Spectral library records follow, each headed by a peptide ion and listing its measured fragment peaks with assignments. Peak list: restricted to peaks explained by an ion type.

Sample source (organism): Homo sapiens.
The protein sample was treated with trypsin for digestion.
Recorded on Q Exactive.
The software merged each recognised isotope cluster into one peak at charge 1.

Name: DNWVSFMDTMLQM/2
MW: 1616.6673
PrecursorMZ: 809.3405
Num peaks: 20
150.057 199 y1
159.091 999 W immonium
212.064 48 b2-H2O
230.076 490 b2
260.105 573 y2-H2O
261.089 449 y2-NH3
278.117 246 y2
330.111 57 int. MDT-H2O
348.122 150 int. MDT
373.190 51 y3-H2O
388.160 141 a3
399.129 43 b3-NH3
416.155 872 b3
461.206 127 int. DTML
515.226 198 b4
602.256 40 b5
731.315 64 b6-H2O
732.304 46 b6-NH3
749.324 39 b6
880.364 51 b7
Confidence: confident

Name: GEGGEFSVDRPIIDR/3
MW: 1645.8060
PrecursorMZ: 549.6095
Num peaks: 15
159.076 123 a2
175.118 69 y1
187.071 112 b2
244.093 27 b3
613.363 34 y5
769.464 92 y6
867.470 18 y7-NH3
983.565 55 y8
1070.591 189 y9
1217.660 304 y10
1328.698 14 y11-H2O
1346.698 76 y11
1403.721 145 y12
1442.736 35 y13-H2O
1460.743 999 y13
Confidence: confident

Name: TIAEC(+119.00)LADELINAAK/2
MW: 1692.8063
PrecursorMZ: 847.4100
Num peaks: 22
147.111 71 y1
173.090 98 int. AE-CO
185.127 30 int. IA
187.143 999 a2
201.086 174 int. AE
215.138 555 b2
218.149 45 y2
286.175 232 b3
334.052 43 int. EC(+119.00)-H2O
352.061 41 int. EC(+119.00)
403.230 279 y4
423.098 50 int. AEC(+119.00)
516.313 154 y5
629.395 98 y6
758.440 92 y7
821.351 66 b7
873.466 519 y8
944.502 795 y9
1057.587 449 y10
1279.598 547 y11
1408.641 179 y12
1479.672 453 y13
Confidence: probable

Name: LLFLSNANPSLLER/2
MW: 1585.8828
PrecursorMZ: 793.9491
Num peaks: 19
173.128 120 int. LS-CO
175.118 130 y1
199.180 277 a2
201.123 138 int. LS
215.138 91 int. LE-CO
227.175 458 b2
233.164 141 int. LF-CO
243.134 52 int. LE
261.158 177 int. LF
374.243 322 b3
417.246 56 y3
607.328 35 y11++
714.415 535 y6
828.458 306 y7
899.492 230 y8
1013.534 359 y9
1100.566 999 y10
1213.651 358 y11
1360.716 290 y12
Confidence: confident